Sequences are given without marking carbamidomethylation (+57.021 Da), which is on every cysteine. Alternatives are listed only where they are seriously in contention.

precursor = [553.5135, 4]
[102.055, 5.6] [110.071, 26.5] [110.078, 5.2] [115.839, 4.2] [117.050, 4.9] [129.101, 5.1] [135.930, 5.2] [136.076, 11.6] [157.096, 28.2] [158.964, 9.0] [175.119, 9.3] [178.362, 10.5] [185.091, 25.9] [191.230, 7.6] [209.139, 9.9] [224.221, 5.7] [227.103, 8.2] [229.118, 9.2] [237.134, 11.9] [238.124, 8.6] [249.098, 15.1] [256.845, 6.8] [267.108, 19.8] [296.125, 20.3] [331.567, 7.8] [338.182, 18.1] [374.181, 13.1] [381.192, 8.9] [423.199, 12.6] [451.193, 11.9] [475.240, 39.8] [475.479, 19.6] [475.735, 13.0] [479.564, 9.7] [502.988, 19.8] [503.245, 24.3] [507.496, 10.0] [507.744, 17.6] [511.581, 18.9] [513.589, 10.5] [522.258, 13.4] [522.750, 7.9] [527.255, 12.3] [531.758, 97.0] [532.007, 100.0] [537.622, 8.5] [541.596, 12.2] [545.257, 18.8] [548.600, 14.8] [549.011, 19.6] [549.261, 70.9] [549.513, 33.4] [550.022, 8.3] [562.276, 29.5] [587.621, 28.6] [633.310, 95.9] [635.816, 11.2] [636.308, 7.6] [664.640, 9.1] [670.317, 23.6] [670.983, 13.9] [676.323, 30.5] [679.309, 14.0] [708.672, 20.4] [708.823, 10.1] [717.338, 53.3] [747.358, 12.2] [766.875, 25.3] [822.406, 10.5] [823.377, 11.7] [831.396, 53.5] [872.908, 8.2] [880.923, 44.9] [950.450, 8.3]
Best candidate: SPEHVEVYERTHGQSHYR
Confidence in the match: 99%
Modified residues: none
Formula: C95H139N31O31
Theoretical neutral mass: 2210.0253 Da
Mass error: -0.2 ppm
Matched intensity: 77%
Bonds covered: 14 of 17
Species: Homo sapiens
Precursor neutral mass: 2210.025 Da
Termini: one end was not made by the enzyme
Peak identities:
* 175.12 = y1
* 338.18 = y2
* 475.24 = y3
* 238.12 = y3++
* 562.28 = y4
* 747.36 = y6
* 374.18 = y6++
* 381.19 = y9+++
* 635.82 = y10++
* 717.34 = y11++
* 766.88 = y12++
* 511.58 = y12+++
* 831.40 = y13++
* 880.92 = y14++
* 587.62 = y14+++
* 633.31 = y15+++
* 676.32 = y16+++
* 507.50 = y16++++
* 708.67 = y17+++
* 531.76 = y17++++
* 185.09 = b2
* 451.19 = b4
* 679.31 = b6
* 545.26 = y4-NH3
* 708.82 = y11-NH3++
* 296.13 = b3-H2O
* 157.10 = a2
* 423.20 = a4
* 549.01 = parent-H2O++++
* 549.26 = parent-NH3++++
* 209.14 = internal-HV-CO
* 227.10 = internal-PE
* 229.12 = internal-VE
* 237.13 = internal-HV
* 249.10 = internal-EH-H2O
* 267.11 = internal-EH
* 102.06 = immonium E
* 110.07 = immonium H
* 136.08 = immonium Y
* 507.74 = y16++++ iso1
* 532.01 = y17++++ iso1
* 549.51 = parent-NH3++++ iso1

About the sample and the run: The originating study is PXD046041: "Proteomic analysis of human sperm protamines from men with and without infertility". Source species: Homo sapiens. Conditions of this sample: material: sperm; extract: acid-extracted protamines, gel bands of protamine 1 and 2. The protease here was trypsin. The experiment used Orbitrap Fusion Lumos as its mass spectrometer.